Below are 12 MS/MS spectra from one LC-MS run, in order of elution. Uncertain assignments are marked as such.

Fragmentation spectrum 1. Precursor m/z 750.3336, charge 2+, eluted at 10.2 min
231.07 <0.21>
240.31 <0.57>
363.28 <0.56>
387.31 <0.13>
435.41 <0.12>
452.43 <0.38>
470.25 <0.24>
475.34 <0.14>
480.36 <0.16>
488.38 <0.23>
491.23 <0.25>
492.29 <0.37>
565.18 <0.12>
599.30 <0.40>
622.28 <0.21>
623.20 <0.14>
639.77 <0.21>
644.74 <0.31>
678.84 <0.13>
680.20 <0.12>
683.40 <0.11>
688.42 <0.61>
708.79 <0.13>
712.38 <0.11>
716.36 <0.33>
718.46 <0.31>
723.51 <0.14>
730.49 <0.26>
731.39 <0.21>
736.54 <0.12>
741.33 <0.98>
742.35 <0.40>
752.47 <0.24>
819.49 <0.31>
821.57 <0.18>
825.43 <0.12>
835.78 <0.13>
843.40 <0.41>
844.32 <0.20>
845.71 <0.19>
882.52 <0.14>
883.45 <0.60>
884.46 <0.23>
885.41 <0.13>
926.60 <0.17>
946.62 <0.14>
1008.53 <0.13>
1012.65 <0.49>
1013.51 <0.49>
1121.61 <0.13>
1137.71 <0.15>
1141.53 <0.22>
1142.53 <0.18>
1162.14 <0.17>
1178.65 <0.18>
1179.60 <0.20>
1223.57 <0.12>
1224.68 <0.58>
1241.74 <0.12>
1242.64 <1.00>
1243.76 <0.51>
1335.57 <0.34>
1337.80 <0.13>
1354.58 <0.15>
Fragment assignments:
y3 +SEK 363.28
y4 +Q(deam) 492.29
y6 +LM(ox) 752.47
y7 +M 883.45
y8 +E 1012.65
y9 +E 1141.53
y10 +T 1242.64
b4 488.38
b8 1008.53
b9 +Q(deam) 1137.71
b10 +S 1224.68
y4-17 475.34
b2-18 240.31
b4-18 470.25
b5-18 599.30
b6-18 730.49
precursor-18^2 741.33
y7 13C 884.46
y9 13C 1142.53
y10 13C 1243.76
Sequences that fit:
- EKTEEMLM(ox)Q(deam)SEK | moderate, 80%
- EKTEEM(ox)LMQ(deam)SEK | very weak, 15%

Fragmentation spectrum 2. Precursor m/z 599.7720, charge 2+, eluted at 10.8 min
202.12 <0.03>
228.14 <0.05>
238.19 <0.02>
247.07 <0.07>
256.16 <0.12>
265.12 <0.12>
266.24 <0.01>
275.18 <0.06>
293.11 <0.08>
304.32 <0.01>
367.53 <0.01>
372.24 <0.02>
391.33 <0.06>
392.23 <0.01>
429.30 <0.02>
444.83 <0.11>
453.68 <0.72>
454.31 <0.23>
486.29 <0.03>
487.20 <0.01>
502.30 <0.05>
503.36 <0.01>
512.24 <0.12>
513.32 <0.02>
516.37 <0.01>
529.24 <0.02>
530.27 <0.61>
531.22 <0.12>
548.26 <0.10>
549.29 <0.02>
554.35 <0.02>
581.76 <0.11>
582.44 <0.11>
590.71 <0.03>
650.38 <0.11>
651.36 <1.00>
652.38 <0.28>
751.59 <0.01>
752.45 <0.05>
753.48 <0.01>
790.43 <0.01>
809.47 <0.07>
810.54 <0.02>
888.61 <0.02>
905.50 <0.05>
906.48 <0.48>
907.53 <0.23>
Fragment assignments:
y3 +SQ(deam)R 391.33
y5 +PY 651.36
y6 +T 752.45
y7 +G 809.47
y8 +P 906.48
y8^2 453.68
b2 +EY 293.11
b5 +PGT 548.26
y8-18^2 444.83
b2-18 275.18
b3-18 372.24
b4-18 429.30
b5-18 530.27
b7-18 790.43
a2 265.12
y3 13C 392.23
b5-18 13C 531.22
b5 13C 549.29
y5 13C 652.38
y6 13C 753.48
y7 13C 810.54
y8 13C 907.53
Sequences that fit:
- EYPGTPYSQ(deam)R | very strong, 99%
Molecular formula: C53H75N13O19
Calculated monoisotopic mass: 1197.5302 Da
Bond coverage: 5 of 9
Stretches of unproven order: E1-Y2, P6-Y7, S8-R10

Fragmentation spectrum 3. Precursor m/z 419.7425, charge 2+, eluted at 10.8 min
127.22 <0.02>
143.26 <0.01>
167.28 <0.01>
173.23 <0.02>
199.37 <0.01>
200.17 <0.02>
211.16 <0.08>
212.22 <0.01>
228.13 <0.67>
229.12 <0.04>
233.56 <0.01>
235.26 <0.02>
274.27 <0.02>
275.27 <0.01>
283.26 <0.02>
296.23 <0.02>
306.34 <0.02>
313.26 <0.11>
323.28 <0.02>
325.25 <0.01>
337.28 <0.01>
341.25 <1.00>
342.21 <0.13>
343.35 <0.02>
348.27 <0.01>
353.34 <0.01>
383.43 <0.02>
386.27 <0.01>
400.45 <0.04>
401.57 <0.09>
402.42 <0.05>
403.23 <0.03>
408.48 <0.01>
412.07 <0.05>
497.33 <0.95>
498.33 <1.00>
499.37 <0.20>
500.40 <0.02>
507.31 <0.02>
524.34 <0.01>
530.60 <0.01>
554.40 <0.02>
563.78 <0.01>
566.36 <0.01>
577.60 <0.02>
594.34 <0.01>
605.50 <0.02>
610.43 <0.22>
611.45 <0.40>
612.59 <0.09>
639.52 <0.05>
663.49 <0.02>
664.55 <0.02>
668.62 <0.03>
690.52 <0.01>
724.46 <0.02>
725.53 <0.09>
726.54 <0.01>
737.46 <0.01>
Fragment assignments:
y3 +PQ(deam)R 401.57
y4 +P 498.33
y5 +I 611.45
y6 +N 725.53
b2 +IN 228.13
b3 +I 341.25
b6 +PPQ(deam) 664.55
b2-17 211.16
a3 313.26
y4 13C 499.37
y5 13C 612.59
y6 13C 726.54
Sequences that fit:
- INIPPQ(deam)R | strong, 90%
Molecular formula: C37H63N11O11
Calculated monoisotopic mass: 837.4709 Da
Bond coverage: 5 of 6
Stretches of unproven order: P5-Q6

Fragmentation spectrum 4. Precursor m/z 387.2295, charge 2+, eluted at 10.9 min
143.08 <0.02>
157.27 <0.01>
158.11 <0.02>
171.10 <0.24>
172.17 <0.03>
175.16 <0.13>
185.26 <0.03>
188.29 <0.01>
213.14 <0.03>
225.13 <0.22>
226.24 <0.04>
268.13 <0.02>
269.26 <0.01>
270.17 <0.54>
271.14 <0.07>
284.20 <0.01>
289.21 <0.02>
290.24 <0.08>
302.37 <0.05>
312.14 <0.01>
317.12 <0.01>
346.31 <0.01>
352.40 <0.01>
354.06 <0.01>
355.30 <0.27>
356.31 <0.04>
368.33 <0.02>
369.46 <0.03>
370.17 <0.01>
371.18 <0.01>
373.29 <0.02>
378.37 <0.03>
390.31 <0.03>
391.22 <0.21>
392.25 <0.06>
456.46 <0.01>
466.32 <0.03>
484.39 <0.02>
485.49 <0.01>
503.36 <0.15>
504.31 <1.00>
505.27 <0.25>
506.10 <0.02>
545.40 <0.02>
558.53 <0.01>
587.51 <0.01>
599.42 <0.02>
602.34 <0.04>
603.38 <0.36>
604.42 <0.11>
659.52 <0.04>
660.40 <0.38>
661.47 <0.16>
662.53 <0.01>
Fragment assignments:
y1 +R 175.16
y2 +N(deam) 290.24
y3 +T 391.22
y4 +I 504.31
y5 +V 603.38
y5^2 302.37
y6 +G 660.40
b2 +IG 171.10
b3 +V 270.17
b5 +IT 484.39
b6 +N(deam) 599.42
y1-17 158.11
y3-18 373.29
b5-18 466.32
a4 355.30
precursor-18^2 378.37
y3 13C 392.25
y4 13C 505.27
y5 13C 604.42
y6 13C 661.47
Sequences that fit:
- IGVITN(deam)R | very strong, 99%
Molecular formula: C33H60N10O11
Calculated monoisotopic mass: 772.4443 Da
Bond coverage: 6 of 6
Stretches of unproven order: none

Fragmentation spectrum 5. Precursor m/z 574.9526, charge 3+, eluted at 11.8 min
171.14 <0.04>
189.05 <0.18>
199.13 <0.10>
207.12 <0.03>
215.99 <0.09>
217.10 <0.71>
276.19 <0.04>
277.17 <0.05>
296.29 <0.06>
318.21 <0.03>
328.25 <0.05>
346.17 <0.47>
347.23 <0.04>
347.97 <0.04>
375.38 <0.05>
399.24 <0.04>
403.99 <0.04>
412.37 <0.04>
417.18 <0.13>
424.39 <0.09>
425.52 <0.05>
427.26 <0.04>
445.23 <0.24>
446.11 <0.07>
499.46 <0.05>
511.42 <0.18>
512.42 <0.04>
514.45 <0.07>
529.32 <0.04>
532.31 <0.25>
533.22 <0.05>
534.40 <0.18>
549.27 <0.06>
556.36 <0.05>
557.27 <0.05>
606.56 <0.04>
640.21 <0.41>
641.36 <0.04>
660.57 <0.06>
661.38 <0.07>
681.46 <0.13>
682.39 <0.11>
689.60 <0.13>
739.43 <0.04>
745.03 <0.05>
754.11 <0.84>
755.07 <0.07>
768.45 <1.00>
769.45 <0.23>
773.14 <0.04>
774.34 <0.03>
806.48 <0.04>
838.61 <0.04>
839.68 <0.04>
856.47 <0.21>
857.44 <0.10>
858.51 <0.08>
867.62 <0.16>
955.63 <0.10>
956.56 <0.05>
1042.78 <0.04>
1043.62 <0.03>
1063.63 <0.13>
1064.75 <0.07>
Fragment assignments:
y2 +EK 276.19
y4 +EQ(deam) 534.40
y5 +F 681.46
y6 +S 768.45
y7 +V 867.62
y9 +PV 1063.63
y11^2 +SK 640.21
y12^2 +V 689.60
y13^2 +E 754.11
b2 +SQ(deam) 217.10
b3 +E 346.17
b4 +V 445.23
b8 856.47
b9 +V 955.63
b10 +S 1042.78
b2-18 199.13
b3-18 328.25
b7-18 739.43
a2 189.05
a3 318.21
b5 or y9^2 532.31
b4 13C 446.11
y6 13C 769.45
b8 13C 857.44
b9 13C 956.56
y9 13C 1064.75
Sequences that fit:
- SQ(deam)EVSKPVVSFEQ(deam)EK | strong, 95%
Molecular formula: C75H119N17O29
Calculated monoisotopic mass: 1721.8360 Da
Bond coverage: 9 of 14
Stretches of unproven order: S1-Q2, S5-K6, P7-V8, E12-Q13, E14-K15

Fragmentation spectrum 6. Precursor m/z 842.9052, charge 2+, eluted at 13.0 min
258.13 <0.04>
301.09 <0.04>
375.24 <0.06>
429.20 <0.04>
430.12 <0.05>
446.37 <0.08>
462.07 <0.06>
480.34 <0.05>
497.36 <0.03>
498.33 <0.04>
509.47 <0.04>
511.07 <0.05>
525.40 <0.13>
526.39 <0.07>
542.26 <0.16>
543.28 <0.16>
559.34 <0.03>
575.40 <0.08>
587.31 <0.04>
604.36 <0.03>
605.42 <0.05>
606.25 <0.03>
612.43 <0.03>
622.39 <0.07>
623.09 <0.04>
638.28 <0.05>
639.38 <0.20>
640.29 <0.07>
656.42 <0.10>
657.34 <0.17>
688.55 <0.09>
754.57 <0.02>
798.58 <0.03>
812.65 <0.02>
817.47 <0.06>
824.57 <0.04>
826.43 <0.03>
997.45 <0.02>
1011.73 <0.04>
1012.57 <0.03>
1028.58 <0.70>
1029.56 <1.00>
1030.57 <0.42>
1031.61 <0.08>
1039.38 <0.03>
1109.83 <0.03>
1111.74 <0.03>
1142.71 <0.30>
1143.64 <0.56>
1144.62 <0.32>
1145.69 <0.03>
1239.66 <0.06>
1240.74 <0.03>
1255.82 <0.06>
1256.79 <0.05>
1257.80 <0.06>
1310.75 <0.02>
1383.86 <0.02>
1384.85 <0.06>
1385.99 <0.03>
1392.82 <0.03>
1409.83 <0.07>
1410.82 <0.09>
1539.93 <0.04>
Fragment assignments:
y3 +VEK 375.24
y4 +A 446.37
y5 +E 575.40
y6 +L 688.55
y7 +Q(deam) 817.47
y9 +PD 1029.56
y10 +N 1143.64
y12 +QL 1384.85
b3 +NGE 301.09
b4 +Q 429.20
b5 +L 542.26
b6 +N 656.42
b9 +PDQ(deam) 997.45
b12 +LEA 1310.75
b13 +V 1409.83
y9-18 1011.73
b5-17 525.40
b6-18 638.28
b6-17 639.38
b13-17 1392.82
b6-17 13C 640.29
y9 13C 1030.57
y10 13C 1144.62
y12 13C 1385.99
Sequences that fit:
- NGEQLNPDQ(deam)LEAVEK | very weak, 35%
- NGEQ(deam)LNPDQLEAVEK | very weak, 35%
- N(deam)GEQLNPDQLEAVEK | very weak, 20%
- NGEQLN(deam)PDQLEAVEK | very weak, 5%

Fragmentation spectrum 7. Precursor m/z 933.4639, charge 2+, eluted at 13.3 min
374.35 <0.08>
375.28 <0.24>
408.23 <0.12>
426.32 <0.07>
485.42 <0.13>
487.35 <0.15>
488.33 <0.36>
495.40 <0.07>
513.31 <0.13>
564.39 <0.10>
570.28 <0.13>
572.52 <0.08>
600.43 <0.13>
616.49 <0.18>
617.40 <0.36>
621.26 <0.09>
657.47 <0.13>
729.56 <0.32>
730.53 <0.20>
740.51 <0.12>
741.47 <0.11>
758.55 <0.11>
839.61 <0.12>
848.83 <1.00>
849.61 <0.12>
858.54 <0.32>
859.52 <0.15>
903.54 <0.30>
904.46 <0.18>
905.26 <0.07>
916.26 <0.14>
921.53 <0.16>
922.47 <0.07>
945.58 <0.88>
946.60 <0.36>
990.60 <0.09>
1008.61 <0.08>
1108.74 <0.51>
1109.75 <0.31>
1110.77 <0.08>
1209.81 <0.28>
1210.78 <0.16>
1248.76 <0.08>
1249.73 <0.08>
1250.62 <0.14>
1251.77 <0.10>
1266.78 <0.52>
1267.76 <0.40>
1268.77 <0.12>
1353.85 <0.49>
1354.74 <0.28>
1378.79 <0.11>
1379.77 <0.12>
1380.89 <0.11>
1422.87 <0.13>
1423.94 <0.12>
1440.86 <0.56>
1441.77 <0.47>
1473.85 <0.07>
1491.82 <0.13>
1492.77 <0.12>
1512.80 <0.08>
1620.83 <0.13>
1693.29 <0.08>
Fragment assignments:
y3 +Q(deam)AR 375.28
y4 +L 488.33
y5 +Q 616.49
y6 +L 729.56
y7 +Q(deam) 858.54
y8 +S 945.58
y9 +Y 1108.74
y10 +T 1209.81
y11 +G 1266.78
y12 +S 1353.85
y13 +S 1440.86
y16^2 +PSA 848.83
b5 426.32
b6 +S 513.31
b7 +S 600.43
b8 +G 657.47
b9 +T 758.55
b10 +Y 921.53
b11 +S 1008.61
b13 +Q(deam)L 1250.62
b14 +Q 1378.79
b15 +L 1491.82
b16 +Q(deam) 1620.83
y11-18 1248.76
y13-18 1422.87
b5-18 408.23
b6-18 495.40
b9-18 740.51
b10-18 903.54
b11-18 990.60
b15-18 1473.85
a6 485.42
a7 572.52
y6 13C 730.53
y7 13C 859.52
b10-18 13C 904.46
b10 13C 922.47
y8 13C 946.60
y9 13C 1109.75
y10 13C 1210.78
y11-18 13C 1249.73
b13 13C 1251.77
y11 13C 1267.76
y12 13C 1354.74
y13-18 13C 1423.94
y13 13C 1441.77
b15 13C 1492.77
Sequences that fit:
- GLPSASSGTYSQ(deam)LQLQ(deam)AR | weak, 50%
- GLPSASSGTYSQ(deam)LQ(deam)LQAR | very weak, 25%
- GLPSASSGTYSQLQ(deam)LQ(deam)AR | very weak, 20%

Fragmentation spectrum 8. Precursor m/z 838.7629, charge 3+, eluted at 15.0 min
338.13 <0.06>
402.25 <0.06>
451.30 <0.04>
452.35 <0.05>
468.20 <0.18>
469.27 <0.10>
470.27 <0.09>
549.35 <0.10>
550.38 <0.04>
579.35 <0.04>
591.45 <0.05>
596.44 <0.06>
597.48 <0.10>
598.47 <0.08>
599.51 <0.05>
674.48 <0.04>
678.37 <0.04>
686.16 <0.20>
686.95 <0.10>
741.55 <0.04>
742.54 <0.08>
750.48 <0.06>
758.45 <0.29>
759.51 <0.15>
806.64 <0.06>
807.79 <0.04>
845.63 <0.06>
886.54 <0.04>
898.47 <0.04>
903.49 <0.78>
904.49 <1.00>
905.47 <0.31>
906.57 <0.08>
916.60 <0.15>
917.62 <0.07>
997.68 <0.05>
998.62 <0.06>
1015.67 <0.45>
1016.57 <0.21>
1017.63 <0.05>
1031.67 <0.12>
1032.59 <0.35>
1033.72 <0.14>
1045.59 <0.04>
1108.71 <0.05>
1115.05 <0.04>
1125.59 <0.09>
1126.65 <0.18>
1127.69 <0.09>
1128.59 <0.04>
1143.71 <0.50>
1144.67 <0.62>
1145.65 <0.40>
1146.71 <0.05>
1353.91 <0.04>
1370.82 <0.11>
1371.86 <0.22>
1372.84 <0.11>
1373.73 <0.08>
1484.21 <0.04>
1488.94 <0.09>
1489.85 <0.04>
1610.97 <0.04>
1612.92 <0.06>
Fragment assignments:
y4 549.35
y5 +E 678.37
y7 +PQ 903.49
y7^2 452.35
y8 +Q(deam) 1032.59
y9 +I 1145.65
y11 +PE 1371.86
y12^2 +Q 750.48
b6 674.48
b8 +EL 916.60
b9 +V 1015.67
b10 +Q 1143.71
y7-17 886.54
y12-18^2 741.55
b8-18 898.47
b9-18 997.68
b9-17 998.62
b10-18 1125.59
b10-17 1126.65
y4 13C 550.38
b8 13C 917.62
b9 13C 1016.57
y8 13C 1033.72
y9 13C 1146.71
y11 13C 1372.84
Sequences that fit:
- ESESLKELVQPEIQ(deam)PQEFLNR | moderate, 75%
- ESESLKELVQPEIQPQ(deam)EFLNR | very weak, 20%

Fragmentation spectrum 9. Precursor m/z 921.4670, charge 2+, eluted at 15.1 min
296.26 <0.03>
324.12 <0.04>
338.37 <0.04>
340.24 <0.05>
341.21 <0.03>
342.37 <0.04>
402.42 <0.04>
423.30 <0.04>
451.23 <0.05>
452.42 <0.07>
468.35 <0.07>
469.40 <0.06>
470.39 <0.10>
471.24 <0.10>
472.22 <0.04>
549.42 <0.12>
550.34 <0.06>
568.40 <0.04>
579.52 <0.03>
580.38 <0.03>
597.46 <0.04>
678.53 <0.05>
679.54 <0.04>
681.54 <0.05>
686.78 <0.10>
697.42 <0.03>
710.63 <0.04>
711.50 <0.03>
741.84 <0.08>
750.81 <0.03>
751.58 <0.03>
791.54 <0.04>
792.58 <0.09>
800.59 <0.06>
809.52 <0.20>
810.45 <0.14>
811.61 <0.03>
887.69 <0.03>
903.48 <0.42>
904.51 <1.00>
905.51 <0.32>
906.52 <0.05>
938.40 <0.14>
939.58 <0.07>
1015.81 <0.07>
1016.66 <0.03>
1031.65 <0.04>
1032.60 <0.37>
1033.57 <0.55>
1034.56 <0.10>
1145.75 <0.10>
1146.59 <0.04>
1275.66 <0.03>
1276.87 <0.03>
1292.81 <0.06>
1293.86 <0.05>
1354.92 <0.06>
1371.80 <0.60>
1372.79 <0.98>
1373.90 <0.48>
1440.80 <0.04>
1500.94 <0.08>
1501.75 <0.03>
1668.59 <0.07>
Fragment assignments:
y3 +LNR 402.42
y4 +F 549.42
y5 +E 678.53
y7 +PQ(deam) 904.51
y8 +Q 1032.60
y9 +I 1145.75
y11 +PE 1371.80
y11^2 686.78
y12 +Q(deam) 1500.94
y13^2 +V 800.59
b3 +ELV 342.37
b5 +Q(deam)P 568.40
b6 +E 697.42
b8 +IQ 938.40
b12 1440.80
y12-18^2 741.84
b7-18 792.58
b11-18 1275.66
y7 13C 905.51
b8 13C 939.58
y12 13C 1501.75
Sequences that fit:
- ELVQ(deam)PEIQPQ(deam)EFLNR | weak, 50%
- ELVQPEIQ(deam)PQ(deam)EFLNR | very weak, 25%
- ELVQ(deam)PEIQ(deam)PQEFLNR | very weak, 20%

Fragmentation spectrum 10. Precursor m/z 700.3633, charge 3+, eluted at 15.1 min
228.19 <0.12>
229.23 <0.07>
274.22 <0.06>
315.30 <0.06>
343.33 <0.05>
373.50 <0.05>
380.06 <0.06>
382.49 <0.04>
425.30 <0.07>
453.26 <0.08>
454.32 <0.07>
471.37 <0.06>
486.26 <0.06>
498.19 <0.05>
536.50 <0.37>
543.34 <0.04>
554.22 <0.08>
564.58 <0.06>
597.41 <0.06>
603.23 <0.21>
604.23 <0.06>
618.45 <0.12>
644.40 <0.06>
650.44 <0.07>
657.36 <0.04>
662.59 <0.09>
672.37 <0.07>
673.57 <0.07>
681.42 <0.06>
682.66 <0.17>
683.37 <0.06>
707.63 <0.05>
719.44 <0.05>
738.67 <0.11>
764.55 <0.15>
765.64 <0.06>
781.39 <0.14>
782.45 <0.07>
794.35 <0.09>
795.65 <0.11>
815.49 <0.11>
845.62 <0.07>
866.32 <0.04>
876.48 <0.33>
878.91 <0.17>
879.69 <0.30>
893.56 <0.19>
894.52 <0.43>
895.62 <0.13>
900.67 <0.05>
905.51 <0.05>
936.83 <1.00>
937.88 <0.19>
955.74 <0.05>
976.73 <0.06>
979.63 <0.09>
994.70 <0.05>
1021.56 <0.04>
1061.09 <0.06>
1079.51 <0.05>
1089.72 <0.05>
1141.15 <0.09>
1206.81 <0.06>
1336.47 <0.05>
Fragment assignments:
y3 +LIK 373.50
y4 +Y 536.50
y6 +LD 764.55
y7 +E 893.56
y10^2 +PSK 603.23
y15^2 878.91
y16^2 +N(deam) 936.83
y17^3 +L 662.59
b3 +GGL 228.19
b4 +N(deam) 343.33
b6 +GA 471.37
b7 +M(ox) 618.45
b8 +Y 781.39
b9 +L 894.52
b12 +PSK 1206.81
b6-18 453.26
b9-18 or y7-17 876.48
y6 13C 765.64
b9 13C 895.62
Sequences that fit:
- GGLN(deam)GAM(ox)YLPSKELDYLIK | very strong, 98%
Molecular formula: C95H151N21O30S
Calculated monoisotopic mass: 2098.0656 Da
Bond coverage: 11 of 18
Stretches of unproven order: G5-A6, P10-K12, L14-D15, L17-K19

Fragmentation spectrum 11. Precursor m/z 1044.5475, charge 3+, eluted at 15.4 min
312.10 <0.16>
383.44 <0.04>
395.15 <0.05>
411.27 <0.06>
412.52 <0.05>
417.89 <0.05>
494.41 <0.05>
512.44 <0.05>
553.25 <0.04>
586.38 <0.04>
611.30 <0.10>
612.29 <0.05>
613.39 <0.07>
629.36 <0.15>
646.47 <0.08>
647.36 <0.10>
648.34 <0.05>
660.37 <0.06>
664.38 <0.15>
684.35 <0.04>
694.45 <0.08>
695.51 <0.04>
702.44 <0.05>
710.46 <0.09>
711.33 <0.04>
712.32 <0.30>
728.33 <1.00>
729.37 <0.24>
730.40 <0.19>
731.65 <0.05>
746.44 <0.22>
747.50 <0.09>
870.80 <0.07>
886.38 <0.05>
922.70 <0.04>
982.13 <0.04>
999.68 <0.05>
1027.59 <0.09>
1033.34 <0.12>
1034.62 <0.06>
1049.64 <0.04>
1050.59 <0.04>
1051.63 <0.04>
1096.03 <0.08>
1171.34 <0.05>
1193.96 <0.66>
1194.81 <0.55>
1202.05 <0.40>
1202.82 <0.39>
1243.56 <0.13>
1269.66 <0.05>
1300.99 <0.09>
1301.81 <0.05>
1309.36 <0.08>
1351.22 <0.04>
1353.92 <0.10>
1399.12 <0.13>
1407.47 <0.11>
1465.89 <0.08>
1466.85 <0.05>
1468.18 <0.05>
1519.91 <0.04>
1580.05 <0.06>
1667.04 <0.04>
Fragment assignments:
y5 660.37
y8 +YPL 1033.34
y10 +HV 1269.66
y12 +PV 1465.89
y20^2 1096.03
y22^2 +PV 1193.96
y23^2 +V 1243.56
y24^2 +D 1300.99
y26^2 +PV 1399.12
b6 647.36
b7 +V 746.44
b17 1667.04
b6-18 629.36
b7-18 728.33
b15-18^2 712.32
b23-18^2 1171.34
b6 13C 648.34
b7-18 13C 729.37
b7 13C 747.50
y12 13C 1466.85
Sequences that fit:
- SM(ox)TPVDVPVTSPAAAILPVHVYPLPQ(deam)QMR | weak, 45%
- SM(ox)TPVDVPVTSPAAAILPVHVYPLPQQ(deam)MR | weak, 40%

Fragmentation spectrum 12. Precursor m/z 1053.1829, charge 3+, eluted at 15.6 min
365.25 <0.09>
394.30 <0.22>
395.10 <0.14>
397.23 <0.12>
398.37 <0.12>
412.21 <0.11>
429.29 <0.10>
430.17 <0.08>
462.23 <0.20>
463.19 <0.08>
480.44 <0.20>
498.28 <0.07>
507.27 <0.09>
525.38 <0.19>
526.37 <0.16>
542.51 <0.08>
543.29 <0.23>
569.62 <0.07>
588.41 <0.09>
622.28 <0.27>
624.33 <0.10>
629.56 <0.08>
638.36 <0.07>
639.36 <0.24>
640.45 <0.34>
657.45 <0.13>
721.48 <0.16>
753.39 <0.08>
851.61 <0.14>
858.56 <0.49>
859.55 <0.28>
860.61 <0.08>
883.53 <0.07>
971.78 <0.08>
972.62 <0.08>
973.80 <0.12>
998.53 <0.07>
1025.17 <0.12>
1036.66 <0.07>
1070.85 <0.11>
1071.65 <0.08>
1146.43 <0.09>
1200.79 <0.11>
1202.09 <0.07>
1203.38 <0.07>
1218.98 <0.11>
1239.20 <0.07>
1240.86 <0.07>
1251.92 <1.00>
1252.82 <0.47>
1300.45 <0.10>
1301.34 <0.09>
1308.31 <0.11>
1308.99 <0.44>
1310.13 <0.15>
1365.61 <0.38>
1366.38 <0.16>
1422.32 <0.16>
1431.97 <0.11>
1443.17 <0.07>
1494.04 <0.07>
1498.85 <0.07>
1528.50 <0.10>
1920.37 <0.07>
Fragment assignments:
y3 +FAK 365.25
y8 972.62
y10 +EV 1200.79
y17^2 1025.17
y18^3 +L 721.48
y20^2 +DQ 1203.38
y21^2 +P 1251.92
y22^2 +N 1308.99
y23^2 +L 1365.61
y25^2 +EQ 1494.04
b4 429.29
b7 +LNP 753.39
b21^2 1218.98
b4-17 412.21
b5-17 525.38
b6-18 638.36
b6-17 639.36
Sequences that fit:
- NGEQLNPDQLEAVEKYEEVLHN(deam)LEFAK | weak, 45%
- NGEQLNPDQ(deam)LEAVEKYEEVLHNLEFAK | very weak, 10%
- N(deam)GEQLNPDQLEAVEKYEEVLHNLEFAK | very weak, 5%

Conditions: Sample source (organism): Rattus norvegicus. The study looks for proteins that associate with the RNA-binding protein RNG140 (caprin2), which is involved in translational regulation. CHO cells stably expressing GFP or RNG140-GFP were immunoprecipitated with anti-GFP, and the co-precipitated proteins were identified by mass spectrometry. Recorded for this sample: strain: CHO; material: cells; genotype: stable expression of RNG140-GFP; treatment: anti-GFP immunoprecipitation; extract: immunoprecipitate, in-gel trypsin digest. Proteolysis was carried out with trypsin. Spectra from LTQ Orbitrap Elite. Fragment tolerance: 0.5 m/z.